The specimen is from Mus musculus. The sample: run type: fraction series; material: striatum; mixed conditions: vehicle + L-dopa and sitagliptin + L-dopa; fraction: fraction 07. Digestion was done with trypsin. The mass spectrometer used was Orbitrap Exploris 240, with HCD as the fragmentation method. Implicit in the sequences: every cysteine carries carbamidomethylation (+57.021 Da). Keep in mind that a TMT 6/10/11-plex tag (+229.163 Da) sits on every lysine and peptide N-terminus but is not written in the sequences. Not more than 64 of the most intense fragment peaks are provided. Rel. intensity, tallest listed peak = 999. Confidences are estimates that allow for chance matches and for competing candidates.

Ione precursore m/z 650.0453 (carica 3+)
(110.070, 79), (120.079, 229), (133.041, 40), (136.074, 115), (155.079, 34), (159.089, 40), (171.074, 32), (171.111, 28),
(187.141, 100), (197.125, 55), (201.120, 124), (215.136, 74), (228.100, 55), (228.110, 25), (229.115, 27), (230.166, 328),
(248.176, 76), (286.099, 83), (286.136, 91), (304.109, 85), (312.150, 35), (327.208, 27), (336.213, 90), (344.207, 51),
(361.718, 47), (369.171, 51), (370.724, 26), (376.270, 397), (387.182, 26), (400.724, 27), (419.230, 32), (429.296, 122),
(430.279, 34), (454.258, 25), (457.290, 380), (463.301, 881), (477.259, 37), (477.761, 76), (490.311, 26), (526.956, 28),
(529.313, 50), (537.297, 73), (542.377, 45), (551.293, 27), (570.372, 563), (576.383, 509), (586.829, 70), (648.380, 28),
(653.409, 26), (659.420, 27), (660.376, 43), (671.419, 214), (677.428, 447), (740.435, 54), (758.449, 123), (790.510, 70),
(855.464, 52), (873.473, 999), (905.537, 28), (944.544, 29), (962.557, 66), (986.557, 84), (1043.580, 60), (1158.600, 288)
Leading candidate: GGIITSDIGDLTLSK
Reliability: 0.99
Modified residues: only the fixed ones | Elemental formula: C80[13C]8H152N18[15N]2O28 | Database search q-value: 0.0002 | From protein: tRNA (carboxymethyluridine(34)-5-O)-methyltransferase ALKBH8 (Alkbh8, Q80Y20) | Taxon: Mus musculus | Neutral mass: 1947.114 Da | Residues the ladder does not order: G1-G2
Labelled peaks: GI internal 171.111, IT-CO internal 187.141, IT-H2O internal 197.125, LS internal 201.120, IT internal 215.136, DI internal 229.115, cleaved tag 230.166, TSD-H2O internal 286.099, DIG internal 286.136, TSD internal 304.109, b2 344.207, y1 376.270, GDLT internal 387.182, a3 429.296, b3 457.290, y2 463.301, y8-H2O++ 529.313, a4 542.377, b4 570.372, y3 576.383, y9-H2O++ 586.829, b5-H2O 653.409, y4-H2O 659.420, b5 671.419, y4 677.428, b6-H2O 740.435, b6 758.449, y5 790.510, b7-H2O 855.464, b7 873.473, y6 905.537, y7-H2O 944.544, y7 962.557, b8 986.557, b9 1043.580, b10 1158.600